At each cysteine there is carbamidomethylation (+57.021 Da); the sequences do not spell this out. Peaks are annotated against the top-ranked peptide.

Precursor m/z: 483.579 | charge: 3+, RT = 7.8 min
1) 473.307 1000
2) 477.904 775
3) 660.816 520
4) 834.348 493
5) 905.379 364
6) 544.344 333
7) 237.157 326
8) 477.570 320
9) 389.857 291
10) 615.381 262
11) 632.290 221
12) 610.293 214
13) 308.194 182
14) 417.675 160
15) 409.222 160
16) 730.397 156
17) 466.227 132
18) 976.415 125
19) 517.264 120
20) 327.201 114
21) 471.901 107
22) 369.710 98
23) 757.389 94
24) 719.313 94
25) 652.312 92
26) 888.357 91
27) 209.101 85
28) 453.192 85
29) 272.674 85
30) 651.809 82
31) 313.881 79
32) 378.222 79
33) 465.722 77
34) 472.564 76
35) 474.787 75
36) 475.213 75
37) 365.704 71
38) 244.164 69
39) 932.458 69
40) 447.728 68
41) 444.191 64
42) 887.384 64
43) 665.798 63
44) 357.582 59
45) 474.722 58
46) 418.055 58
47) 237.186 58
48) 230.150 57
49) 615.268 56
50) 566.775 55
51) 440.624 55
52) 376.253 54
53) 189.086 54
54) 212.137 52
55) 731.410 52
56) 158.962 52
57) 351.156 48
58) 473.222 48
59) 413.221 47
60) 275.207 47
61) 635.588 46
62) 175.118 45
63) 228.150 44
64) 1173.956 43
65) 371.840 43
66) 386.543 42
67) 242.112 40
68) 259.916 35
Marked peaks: {"275.207": "y2", "376.253": "y3", "473.307": "y4", "237.157": "y4²⁺", "544.344": "y5", "272.674": "y5²⁺", "615.381": "y6", "308.194": "y6²⁺", "730.397": "y7", "365.704": "y7²⁺", "409.222": "y8²⁺", "932.458": "y9", "566.775": "y11²⁺", "610.293": "y12²⁺", "660.816": "y13²⁺", "230.150": "b2", "517.264": "b5", "632.290": "b6", "719.313": "b7", "834.348": "b8", "417.675": "b8²⁺", "905.379": "b9", "453.192": "b9²⁺", "976.415": "b10", "651.809": "b13²⁺", "228.150": "y4-H2O²⁺", "652.312": "y13-NH3²⁺", "212.137": "b2-H2O", "615.268": "b6-NH3", "351.156": "b7-H2O²⁺", "887.384": "b9-H2O", "888.357": "b9-NH3", "444.191": "b9-H2O²⁺", "477.570": "precursor-H2O³⁺", "477.904": "precursor-NH3³⁺", "189.086": "int(TS)", "327.201": "int(PTK)"}
Leading candidate: KTSAEDSDAAPTKK
How sure: high, 99%
Could also be: nothing close
Molecular formula: C59H101N17O25 | Source protein: Nucleolar GTP-binding protein 2 (Gnl2, Q99LH1) | Residues: 641-654 | Neutral mass: 1447.715 Da | Order taken from the database: A4-E5

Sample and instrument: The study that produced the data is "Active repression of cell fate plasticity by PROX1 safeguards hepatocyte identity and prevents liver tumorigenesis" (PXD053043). Organism of origin: Mus musculus. Digestion of the proteins employed trypsin. Fragmentation was carried out by HCD, with Orbitrap Exploris 480 as the instrument.